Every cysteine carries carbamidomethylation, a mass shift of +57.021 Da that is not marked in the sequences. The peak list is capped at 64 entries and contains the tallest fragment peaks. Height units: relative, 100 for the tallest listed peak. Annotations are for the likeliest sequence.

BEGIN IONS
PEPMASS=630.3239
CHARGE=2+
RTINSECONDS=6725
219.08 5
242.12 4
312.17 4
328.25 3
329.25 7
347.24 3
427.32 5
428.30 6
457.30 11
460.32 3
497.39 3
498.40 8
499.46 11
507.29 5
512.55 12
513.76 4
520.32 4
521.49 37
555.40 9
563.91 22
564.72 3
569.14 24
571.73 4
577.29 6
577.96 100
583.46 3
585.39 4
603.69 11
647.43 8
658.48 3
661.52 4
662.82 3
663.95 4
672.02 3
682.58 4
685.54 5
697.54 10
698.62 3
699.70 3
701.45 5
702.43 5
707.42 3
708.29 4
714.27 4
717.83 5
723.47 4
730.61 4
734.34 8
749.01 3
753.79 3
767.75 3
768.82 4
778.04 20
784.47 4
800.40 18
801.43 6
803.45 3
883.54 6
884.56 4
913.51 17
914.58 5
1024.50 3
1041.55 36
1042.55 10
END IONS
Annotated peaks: b10++ (577.96); b9++ (521.49); b9+ (1041.55); y10-H2O++ (563.91); b7+ (800.40); b8+ (913.51); y9++ (499.46); b4+ (457.30); b9+ iso1 (1042.55); y3-H2O+ (329.25); b7+ iso1 (801.43); b6+ (701.45); y2+ (219.08); b8+ iso1 (914.58); y3+ (347.24); y4+ (460.32); b9-NH3+ (1024.50); y7+ (803.45)
Sequences that fit:
#1 DFGHPFVLQLS | 99%
Modifications: none
Formula: C60H86N14O16
Theoretical neutral mass: 1258.6346 Da
Precursor error: -1.1 ppm
Share of listed intensity explained: 54%
Bond coverage: 7 of 10
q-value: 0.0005
Taxon: Schizosaccharomyces pombe
Observed mass: 1258.633 Da

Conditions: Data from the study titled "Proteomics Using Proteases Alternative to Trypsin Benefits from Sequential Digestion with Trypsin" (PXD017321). The biological material was derived from Schizosaccharomyces pombe OY26. Sample details: strain: oy26; material: whole cell lysate; extract: in-gel digest with AspN. enzyme=Asp-N. Fragmentation was carried out by CID, with LTQ Orbitrap Elite as the instrument. Fragment masses are of low resolution, good to about 0.5 m/z.